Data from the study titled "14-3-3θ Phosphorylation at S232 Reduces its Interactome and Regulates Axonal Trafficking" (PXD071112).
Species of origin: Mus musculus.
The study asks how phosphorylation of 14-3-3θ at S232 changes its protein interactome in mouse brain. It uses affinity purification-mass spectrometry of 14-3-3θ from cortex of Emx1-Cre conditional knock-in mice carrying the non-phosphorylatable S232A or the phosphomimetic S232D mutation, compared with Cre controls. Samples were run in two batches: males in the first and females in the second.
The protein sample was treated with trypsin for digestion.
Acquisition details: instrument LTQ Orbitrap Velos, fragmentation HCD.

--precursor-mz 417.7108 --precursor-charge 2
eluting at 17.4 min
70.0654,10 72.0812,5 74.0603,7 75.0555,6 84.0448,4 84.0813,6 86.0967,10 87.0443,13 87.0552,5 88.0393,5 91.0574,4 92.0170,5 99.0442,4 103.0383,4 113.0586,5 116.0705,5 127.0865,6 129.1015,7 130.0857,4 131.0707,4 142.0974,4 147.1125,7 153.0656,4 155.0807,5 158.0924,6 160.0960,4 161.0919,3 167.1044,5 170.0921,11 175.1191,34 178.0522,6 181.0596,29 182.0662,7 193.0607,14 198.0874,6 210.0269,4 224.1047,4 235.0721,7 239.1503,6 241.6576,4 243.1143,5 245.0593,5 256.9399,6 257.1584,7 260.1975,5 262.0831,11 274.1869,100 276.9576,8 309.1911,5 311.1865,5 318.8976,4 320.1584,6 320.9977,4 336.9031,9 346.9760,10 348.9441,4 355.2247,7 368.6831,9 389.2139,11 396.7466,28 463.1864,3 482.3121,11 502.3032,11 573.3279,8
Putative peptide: NM(ox)ALDVR, near certain
Intensity explained: 39%
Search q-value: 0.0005
Observed mass: 833.407 Da
Residues the ladder does not order: N1-M2
Annotation: 175.1191 = y1, 274.1869 = y2, 389.2139 = y3, 502.3032 = y4, 573.3279 = y5, 262.0831 = b2, 158.0924 = y1-NH3, 257.1584 = y2-NH3, 198.0874 = b2-CH4SO, 245.0593 = b2-NH3, 87.0552 = a1, 72.0812 = V immonium, 86.0967 = L/I immonium, 88.0393 = D immonium